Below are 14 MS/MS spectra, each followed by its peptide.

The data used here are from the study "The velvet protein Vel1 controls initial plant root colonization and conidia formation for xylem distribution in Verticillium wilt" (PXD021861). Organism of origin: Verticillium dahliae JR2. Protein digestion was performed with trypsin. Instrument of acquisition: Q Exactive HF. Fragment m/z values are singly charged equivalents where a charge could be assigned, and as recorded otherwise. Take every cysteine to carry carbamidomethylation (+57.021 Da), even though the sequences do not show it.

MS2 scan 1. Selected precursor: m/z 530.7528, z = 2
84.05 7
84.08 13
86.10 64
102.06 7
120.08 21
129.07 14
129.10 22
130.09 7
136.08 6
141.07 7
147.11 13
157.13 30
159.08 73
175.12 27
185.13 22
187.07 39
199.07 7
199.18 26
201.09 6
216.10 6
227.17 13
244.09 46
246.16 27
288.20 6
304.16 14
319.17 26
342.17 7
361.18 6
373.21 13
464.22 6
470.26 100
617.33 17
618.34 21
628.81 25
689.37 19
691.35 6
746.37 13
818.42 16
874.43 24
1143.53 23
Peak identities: 147.11 (y1 +K) | 373.21 (y3 +PE) | 470.26 (y4 +P) | 617.33 (y5 +F) | 746.37 (y6 +E) | 874.43 (y8 +GA) | 187.07 (b2 +DA) | 244.09 (b3 +G) | 129.10 (y1-H2O) | 130.09 (y1-NH3) | 159.08 (a2) | 216.10 (a3) | 129.07 (internal-AG) | 201.09 (internal-AE) | 84.05 (E-H2O immonium) | 84.08 (K-NH3 immonium) | 102.06 (E immonium) | 120.08 (F immonium)
Sequence: DAGAEFPPEK 0.99
Mods: none; Intensity explained: 52%; Source protein: GST C-terminal domain-containing protein (BJF96_g2439, A0A2J8DIH4); Position in protein: 40-49; Species: Verticillium dahliae; Observed mass: 1059.491 Da; Order taken from the database: D1-A2, P8-E9

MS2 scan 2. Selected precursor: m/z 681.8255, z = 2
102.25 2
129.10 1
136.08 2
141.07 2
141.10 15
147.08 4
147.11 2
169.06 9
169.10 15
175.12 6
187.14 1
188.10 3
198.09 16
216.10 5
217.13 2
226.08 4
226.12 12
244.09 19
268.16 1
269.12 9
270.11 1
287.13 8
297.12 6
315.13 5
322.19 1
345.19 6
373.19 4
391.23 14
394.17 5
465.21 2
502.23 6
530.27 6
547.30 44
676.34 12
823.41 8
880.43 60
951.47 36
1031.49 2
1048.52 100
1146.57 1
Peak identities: 175.12 (y1 +R) | 322.19 (y2 +F) | 547.30 (y4 +PQ) | 676.34 (y5 +E) | 823.41 (y6 +F) | 880.43 (y7 +G) | 951.47 (y8 +A) | 1048.52 (y9 +P) | 244.09 (b3 +EGG) | 315.13 (b4 +A) | 530.27 (y4-NH3) | 1031.49 (y9-NH3) | 169.06 (b2-H2O) | 226.08 (b3-H2O) | 297.12 (b4-H2O) | 394.17 (b5-H2O) | 465.21 (b6-H2O) | 216.10 (a3) | 287.13 (a4) | 141.10 (internal-AP-CO) | 169.10 (internal-AP) | 226.12 (internal-PQ) | 373.19 (internal-PQF) | 502.23 (internal-FEPQ)
Sequence: EGGAPAGFEPQFR 0.99
Mods: none; Intensity explained: 85%; Source protein: Plectin/eS10 N-terminal domain-containing protein (BJF96_g213, A0A2J8EG86); Position in protein: 142-154; Species: Verticillium dahliae; Observed mass: 1361.636 Da; Order taken from the database: E1-G3, P10-Q11

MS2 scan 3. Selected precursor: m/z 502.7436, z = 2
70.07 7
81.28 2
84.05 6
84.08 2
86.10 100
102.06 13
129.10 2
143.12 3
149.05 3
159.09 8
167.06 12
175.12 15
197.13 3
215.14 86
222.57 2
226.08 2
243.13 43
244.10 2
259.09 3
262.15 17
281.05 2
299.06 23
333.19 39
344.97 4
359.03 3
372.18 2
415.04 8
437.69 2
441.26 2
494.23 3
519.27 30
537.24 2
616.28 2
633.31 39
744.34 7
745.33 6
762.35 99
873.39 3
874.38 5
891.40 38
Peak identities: 175.12 (y1 +R) | 262.15 (y2 +S) | 333.19 (y3 +A) | 519.27 (y4 +W) | 633.31 (y5 +N) | 762.35 (y6 +E) | 891.40 (y7 +E) | 243.13 (b2 +LE) | 372.18 (b3 +E) | 616.28 (y5-NH3) | 744.34 (y6-H2O) | 745.33 (y6-NH3) | 873.39 (y7-H2O) | 874.38 (y7-NH3) | 437.69 (y7-NH3++) | 215.14 (a2) | 494.23 (prec-NH3++) | 226.08 (internal-EN-H2O) | 244.10 (internal-EN) | 259.09 (internal-EE) | 84.05 (E-H2O immonium) | 86.10 (L/I immonium) | 102.06 (E immonium) | 159.09 (W immonium)
Sequence: LEENWASR 0.99
Mods: none; Intensity explained: 88%; Observed mass: 1003.473 Da; Order taken from the database: none

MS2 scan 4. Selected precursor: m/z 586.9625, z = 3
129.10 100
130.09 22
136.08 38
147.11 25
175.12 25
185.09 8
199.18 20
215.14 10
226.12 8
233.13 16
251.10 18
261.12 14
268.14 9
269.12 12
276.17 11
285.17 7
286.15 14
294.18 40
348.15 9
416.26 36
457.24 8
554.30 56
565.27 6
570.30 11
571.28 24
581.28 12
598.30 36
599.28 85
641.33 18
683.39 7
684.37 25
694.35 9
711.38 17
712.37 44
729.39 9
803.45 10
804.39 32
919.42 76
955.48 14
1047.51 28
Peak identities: 147.11 (y1 +K) | 294.18 (y2 +F) | 641.33 (y5 +VM[+15.9949]T) | 712.37 (y6 +A) | 955.48 (y8 +DK) | 804.39 (b8) | 919.42 (b9 +D) | 1047.51 (b10 +K) | 129.10 (y1-H2O) | 130.09 (y1-NH3) | 276.17 (y2-H2O) | 694.35 (y6-H2O)
Sequence: DTGFVVQGDKAVM[+15.9949]TFK 0.90
Mods: oxidation on M13; Intensity explained: 43%; Source protein: D-xylose 1-dehydrogenase (NADP(+), D-xylono-1,5-lactone-forming) (BJF96_g3293, A0A2J8DMG6); Position in protein: 237-252; Species: Verticillium dahliae; Observed mass: 1757.866 Da; Order taken from the database: D1-G8, V12-T14
Apparently also in the isolation window: QRPSEIKDYSPYFK, charge 3, m/z 586.63; its peaks: 285.17 (b2) | 457.24 (y3) | 554.30 (y4) | 598.30 (b5) | 711.38 (b6)

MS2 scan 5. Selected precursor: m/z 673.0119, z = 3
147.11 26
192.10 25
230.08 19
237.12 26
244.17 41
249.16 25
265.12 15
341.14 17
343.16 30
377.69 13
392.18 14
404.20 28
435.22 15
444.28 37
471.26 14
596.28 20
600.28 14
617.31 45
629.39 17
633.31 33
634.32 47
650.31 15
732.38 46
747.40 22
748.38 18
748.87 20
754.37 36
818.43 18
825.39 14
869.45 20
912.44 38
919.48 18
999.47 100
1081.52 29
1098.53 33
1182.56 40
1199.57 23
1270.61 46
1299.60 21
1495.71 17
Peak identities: 147.11 (y1 +K) | 244.17 (y2 +P) | 404.20 (y3 +C) | 617.31 (y5 +NV) | 754.37 (y6 +H) | 377.69 (y6++) | 825.39 (y7 +A) | 912.44 (y8 +S) | 999.47 (y9 +S) | 1098.53 (y10 +V) | 1199.57 (y11 +T) | 600.28 (y11++) | 1270.61 (y12 +A) | 471.26 (b4) | 634.32 (b5 +Y) | 747.40 (b6 +I) | 818.43 (b7 +A) | 919.48 (b8 +T) | 1081.52 (y10-NH3) | 1182.56 (y11-NH3) | 341.14 (b3-NH3) | 748.87 (b14-H2O++) | 230.08 (internal-ND) | 343.16 (internal-NDI) | 392.18 (internal-DIY)
Sequence: KNDIYIATVSSAHNVCPK 0.99
Mods: only the fixed ones; Intensity explained: 68%; Source protein: Rab GDP dissociation inhibitor (BJF96_g142, A0A2J8CHB7); Position in protein: 347-364; Species: Verticillium dahliae; Observed mass: 2016.014 Da; Order taken from the database: K1-I4, N14-V15

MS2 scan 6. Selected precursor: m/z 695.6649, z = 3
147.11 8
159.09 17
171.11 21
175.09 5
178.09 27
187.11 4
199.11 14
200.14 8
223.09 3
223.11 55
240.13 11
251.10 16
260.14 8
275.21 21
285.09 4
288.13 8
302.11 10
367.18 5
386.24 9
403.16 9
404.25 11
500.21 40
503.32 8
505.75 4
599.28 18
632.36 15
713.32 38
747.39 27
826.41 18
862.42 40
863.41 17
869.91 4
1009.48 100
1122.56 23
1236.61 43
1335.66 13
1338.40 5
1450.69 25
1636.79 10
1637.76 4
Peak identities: 147.11 (y1 +K) | 275.21 (y2 +K) | 404.25 (y3 +E) | 503.32 (y4 +V) | 632.36 (y5 +E) | 747.39 (y6 +D) | 862.42 (y7 +D) | 1009.48 (y8 +F) | 1122.56 (y9 +I) | 1236.61 (y10 +N) | 1335.66 (y11 +V) | 1450.69 (y12 +D) | 1636.79 (y13 +W) | 251.10 (b2 +YS) | 386.24 (y3-H2O) | 223.11 (a2) | 171.11 (internal-PT-CO) | 199.11 (internal-PT) | 260.14 (internal-TW-CO) | 288.13 (internal-TW) | 302.11 (internal-WD) | 403.16 (internal-TWD) | 500.21 (internal-PTWD) | 599.28 (internal-PTWDV) | 713.32 (internal-PTWDVN) | 159.09 (W immonium)
Sequence: YSPTWDVNIFDDEVEKK 0.99
Mods: none; Intensity explained: 84%; Observed mass: 2083.973 Da; Order taken from the database: Y1-S2, P3-T4

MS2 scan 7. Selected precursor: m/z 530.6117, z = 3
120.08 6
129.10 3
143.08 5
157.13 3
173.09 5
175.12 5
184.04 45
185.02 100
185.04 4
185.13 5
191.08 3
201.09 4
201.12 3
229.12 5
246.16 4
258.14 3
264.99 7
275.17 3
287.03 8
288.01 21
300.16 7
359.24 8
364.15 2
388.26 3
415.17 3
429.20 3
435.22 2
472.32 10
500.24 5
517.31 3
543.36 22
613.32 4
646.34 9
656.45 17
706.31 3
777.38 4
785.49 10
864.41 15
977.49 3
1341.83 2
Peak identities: 275.17 (y2 +QK) | 388.26 (y3 +L) | 646.34 (y5 +EE) | 777.38 (y6 +M) | 864.41 (y7 +S) | 977.49 (y8 +L) | 201.09 (b2 +AE) | 429.20 (b4 +LD) | 500.24 (b5 +A) | 613.32 (b6 +L) | 129.10 (y1-H2O) | 258.14 (y2-NH3) | 173.09 (a2)
Sequence: AELDALLSMEELQK 0.90
Mods: none; Intensity explained: 17%; Source protein: Small COPII coat GTPase SAR1 (BJF96_g3342, A0A2J8C9B0); Position in protein: 108-121; Species: Verticillium dahliae; Observed mass: 1588.813 Da; Order taken from the database: A1-E2, L3-D4, Q13-K14

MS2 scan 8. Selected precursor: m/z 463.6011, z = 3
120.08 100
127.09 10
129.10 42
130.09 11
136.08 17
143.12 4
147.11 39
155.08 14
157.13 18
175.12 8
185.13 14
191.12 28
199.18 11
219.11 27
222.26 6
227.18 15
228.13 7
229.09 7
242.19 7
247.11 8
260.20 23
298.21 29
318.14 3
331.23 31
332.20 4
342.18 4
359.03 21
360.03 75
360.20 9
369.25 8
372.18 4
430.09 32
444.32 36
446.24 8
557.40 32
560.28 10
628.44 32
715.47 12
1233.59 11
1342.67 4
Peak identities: 147.11 (y1 +K) | 260.20 (y2 +L) | 331.23 (y3 +A) | 444.32 (y4 +L) | 557.40 (y5 +L) | 628.44 (y6 +A) | 715.47 (y7 +S) | 219.11 (b2 +FA) | 332.20 (b3 +L) | 446.24 (b4 +N) | 560.28 (b5 +N) | 129.10 (y1-H2O) | 130.09 (y1-NH3) | 242.19 (y2-H2O) | 191.12 (a2) | 157.13 (internal-AL-CO) | 185.13 (internal-AL) | 199.18 (internal-LL-CO) | 227.18 (internal-LL) | 228.13 (internal-LN) | 229.09 (internal-NN) | 298.21 (internal-ALL) | 342.18 (internal-LNN) | 369.25 (internal-ALLA) | 120.08 (F immonium)
Sequence: FALNNNSALLALK 0.99
Mods: none; Intensity explained: 71%; Observed mass: 1387.781 Da; Order taken from the database: F1-A2

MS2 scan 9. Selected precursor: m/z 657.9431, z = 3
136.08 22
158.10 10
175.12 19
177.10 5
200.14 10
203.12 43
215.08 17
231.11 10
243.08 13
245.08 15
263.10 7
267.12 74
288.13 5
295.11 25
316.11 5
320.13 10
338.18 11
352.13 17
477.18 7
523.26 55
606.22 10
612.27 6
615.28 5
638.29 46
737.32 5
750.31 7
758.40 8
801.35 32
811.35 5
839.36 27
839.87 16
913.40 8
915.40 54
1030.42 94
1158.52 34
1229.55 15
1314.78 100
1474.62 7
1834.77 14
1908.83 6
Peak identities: 175.12 (y1 +R) | 338.18 (y2 +Y) | 523.26 (y4 +NA) | 638.29 (y5 +D) | 801.35 (y6 +Y) | 915.40 (y7 +N) | 1030.42 (y8 +D) | 1158.52 (y9 +K) | 1229.55 (y10 +A) | 615.28 (y10++) | 737.32 (y12++ +DE) | 839.36 (y14++ +GF) | 295.11 (b2 +M[+15.9949]F) | 352.13 (b3 +G) | 231.11 (b2-CH4SO) | 288.13 (b3-CH4SO) | 750.31 (b7-CH4SO) | 267.12 (a2) | 200.14 (internal-AK) | 245.08 (internal-DE) | 263.10 (internal-FD) | 316.11 (internal-DEA) | 320.13 (internal-GFD) | 136.08 (Y immonium)
Sequence: M[+15.9949]FGFDEAKDNYDNAYR 0.99
Mods: oxidation on M1; Intensity explained: 69%; Observed mass: 1970.807 Da; Order taken from the database: M1-F2, D5-E6, N13-A14

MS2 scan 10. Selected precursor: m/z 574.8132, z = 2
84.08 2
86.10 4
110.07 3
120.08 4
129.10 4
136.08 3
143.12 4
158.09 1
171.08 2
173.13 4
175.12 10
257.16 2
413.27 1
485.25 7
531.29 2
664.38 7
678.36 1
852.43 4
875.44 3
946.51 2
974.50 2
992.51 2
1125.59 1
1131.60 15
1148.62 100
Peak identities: 175.12 (y1 +R) | 664.38 (y6) | 992.51 (y9 +VND) | 485.25 (b4) | 875.44 (b8) | 974.50 (b9 +V) | 158.09 (y1-NH3) | 257.16 (y2-NH3) | 946.51 (a9) | 1148.62 (prec) | 120.08 (F immonium)
Sequence: RVNDFATAVR 0.90
Mods: none; Intensity explained: 74%; Source protein: Cytochrome c oxidase subunit 6, mitochondrial (BJF96_g1399, A0A2J8DD47); Position in protein: 107-116; Species: Verticillium dahliae; Observed mass: 1147.612 Da; Order taken from the database: V2-D4, F5-A8

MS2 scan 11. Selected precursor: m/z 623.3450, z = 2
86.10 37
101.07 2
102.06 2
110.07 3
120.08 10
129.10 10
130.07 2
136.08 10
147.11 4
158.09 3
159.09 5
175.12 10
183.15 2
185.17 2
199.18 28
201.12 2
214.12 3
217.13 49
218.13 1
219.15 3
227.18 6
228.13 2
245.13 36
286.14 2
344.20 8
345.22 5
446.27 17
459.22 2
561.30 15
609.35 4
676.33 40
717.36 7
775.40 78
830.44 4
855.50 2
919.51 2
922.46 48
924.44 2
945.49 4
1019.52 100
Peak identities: 175.12 (y1 +R) | 345.22 (y3 +VA) | 446.27 (y4 +T) | 561.30 (y5 +D) | 676.33 (y6 +D) | 775.40 (y7 +V) | 922.46 (y8 +F) | 1019.52 (y9 +P) | 227.18 (b2 +LI) | 158.09 (y1-NH3) | 199.18 (a2) | 201.12 (internal-TV) | 217.13 (internal-PF-CO) | 245.13 (internal-PF) | 344.20 (internal-PFV) | 459.22 (internal-PFVD) | 86.10 (L/I immonium) | 120.08 (F immonium)
Sequence: LIPFVDDTVAR 0.99
Mods: none; Intensity explained: 87%; Observed mass: 1244.675 Da; Order taken from the database: V9-A10

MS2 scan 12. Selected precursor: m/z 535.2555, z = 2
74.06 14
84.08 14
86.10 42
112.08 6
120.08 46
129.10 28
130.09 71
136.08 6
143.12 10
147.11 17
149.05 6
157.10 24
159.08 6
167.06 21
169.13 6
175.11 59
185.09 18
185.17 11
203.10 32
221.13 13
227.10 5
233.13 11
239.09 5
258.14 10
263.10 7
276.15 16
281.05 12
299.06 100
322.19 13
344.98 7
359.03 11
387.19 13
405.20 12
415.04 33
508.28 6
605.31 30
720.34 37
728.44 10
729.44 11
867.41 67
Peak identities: 147.11 (y1 +K) | 276.15 (y2 +E) | 405.20 (y3 +E) | 605.31 (y5 +SL) | 720.34 (y6 +D) | 867.41 (y7 +F) | 203.10 (b2 +TT) | 129.10 (y1-H2O) | 130.09 (y1-NH3) | 258.14 (y2-H2O) | 387.19 (y3-H2O) | 185.09 (b2-H2O) | 74.06 (a1) | 175.11 (a2) | 263.10 (internal-FD) | 84.08 (K-NH3 immonium) | 86.10 (L/I immonium) | 120.08 (F immonium)
Sequence: TTFDSLEEK 0.99
Mods: none; Intensity explained: 62%; Observed mass: 1068.496 Da; Order taken from the database: S5-L6

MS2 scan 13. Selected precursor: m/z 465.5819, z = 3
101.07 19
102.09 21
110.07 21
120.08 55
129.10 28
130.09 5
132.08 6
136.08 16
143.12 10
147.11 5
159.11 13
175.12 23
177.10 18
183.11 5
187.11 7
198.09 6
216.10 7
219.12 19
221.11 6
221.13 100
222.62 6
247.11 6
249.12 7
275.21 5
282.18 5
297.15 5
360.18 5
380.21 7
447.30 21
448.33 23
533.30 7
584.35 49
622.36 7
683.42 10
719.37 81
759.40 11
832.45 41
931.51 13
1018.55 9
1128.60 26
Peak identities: 175.12 (y1 +R) | 533.30 (y4 +ETK) | 719.37 (y6 +GE) | 360.18 (y6++) | 832.45 (y7 +I) | 931.51 (y8 +V) | 1018.55 (y9 +S) | 249.12 (b2 +TF) | 1128.60 (y10-H2O) | 221.13 (a2) | 159.11 (internal-SV-CO) | 187.11 (internal-SV) | 198.09 (internal-QS-H2O) | 216.10 (internal-QS) | 101.07 (Q immonium) | 120.08 (F immonium)
Sequence: TFQSVIGEETKR 0.99
Mods: none; Intensity explained: 57%; Source protein: Tryptophan synthase (BJF96_g1272, A0A2J8E7Z8); Position in protein: 514-525; Species: Verticillium dahliae; Observed mass: 1393.724 Da; Order taken from the database: T1-F2, G7-E8, E9-K11

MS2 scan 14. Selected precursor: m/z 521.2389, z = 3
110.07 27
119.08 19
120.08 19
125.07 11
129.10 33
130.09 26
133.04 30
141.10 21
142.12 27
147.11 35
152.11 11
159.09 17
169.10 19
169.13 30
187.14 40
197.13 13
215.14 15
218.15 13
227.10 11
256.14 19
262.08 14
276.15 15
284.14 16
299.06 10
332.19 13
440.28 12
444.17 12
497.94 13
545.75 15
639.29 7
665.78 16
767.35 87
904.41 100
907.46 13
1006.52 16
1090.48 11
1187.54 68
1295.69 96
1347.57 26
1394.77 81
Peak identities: 147.11 (y1 +K) | 218.15 (y2 +A) | 332.19 (y3 +N) | 639.29 (y5 +CF) | 767.35 (y7 +GA) | 904.41 (y8 +H) | 1090.48 (y9 +W) | 545.75 (y9++) | 1187.54 (y10 +P) | 1347.57 (y11 +C) | 215.14 (b2 +LT) | 129.10 (y1-H2O) | 130.09 (y1-NH3) | 665.78 (y11-NH3++) | 197.13 (b2-H2O) | 187.14 (a2) | 256.14 (internal-PW-CO) | 262.08 (internal-TC) | 284.14 (internal-PW) | 444.17 (internal-CPW) | 110.07 (H immonium) | 120.08 (F immonium) | 133.04 (C(cam) immonium) | 159.09 (W immonium)
Sequence: LTCPWHGACFNAK 0.99
Mods: only the fixed ones; Intensity explained: 62%; Observed mass: 1560.695 Da; Order taken from the database: L1-T2, G7-A8, C9-F10